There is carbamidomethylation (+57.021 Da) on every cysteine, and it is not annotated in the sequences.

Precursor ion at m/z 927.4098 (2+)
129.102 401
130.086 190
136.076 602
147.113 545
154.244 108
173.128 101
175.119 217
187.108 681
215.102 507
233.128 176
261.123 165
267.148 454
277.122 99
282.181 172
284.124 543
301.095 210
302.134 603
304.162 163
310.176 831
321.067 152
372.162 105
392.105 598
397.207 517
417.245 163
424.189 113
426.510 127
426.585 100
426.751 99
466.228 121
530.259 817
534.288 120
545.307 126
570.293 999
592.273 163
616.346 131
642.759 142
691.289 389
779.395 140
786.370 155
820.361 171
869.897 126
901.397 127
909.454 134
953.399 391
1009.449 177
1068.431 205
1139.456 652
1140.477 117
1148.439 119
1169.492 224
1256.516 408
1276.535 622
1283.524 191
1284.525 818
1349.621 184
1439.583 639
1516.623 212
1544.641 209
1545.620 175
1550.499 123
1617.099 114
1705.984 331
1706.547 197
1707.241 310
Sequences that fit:
* DVSIYHADTMEPYYK with a sodium ion in place of a proton (+21.982 Da) (unlocalised) [very likely, 90%]
Protein: Larval serum protein 1 beta chain (Lsp1beta, P11996) | Residues: 750-764
Assignments: 129.102 (y1-H2O); 130.086 (y1-NH3); 136.076 (imm Y); 147.113 (y1); 187.108 (a2); 215.102 (b2); 233.128 (internal-PY-CO); 261.123 (internal-PY); 284.124 (b3-H2O); 302.134 (b3); 310.176 (y2); 397.207 (b4-H2O); 424.189 (internal-PYY); 570.293 (y4); 642.759 (b11++); 691.289 (b12++); 786.370 (b7); 820.361 (y13++); 869.897 (y14++); 901.397 (b8); 953.399 (y7); 1068.431 (y8); 1139.456 (y9); 1256.516 (a11); 1276.535 (y10); 1284.525 (b11); 1439.583 (y11); 1544.641 (b13)

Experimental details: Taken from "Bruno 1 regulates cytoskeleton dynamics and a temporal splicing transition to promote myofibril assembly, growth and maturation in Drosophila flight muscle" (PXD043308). Taxonomy: Drosophila melanogaster. The sample: material: flight muscle. Proteins were subjected to digestion with trypsin. MS/MS on Q Exactive HF, fragmentation by HCD.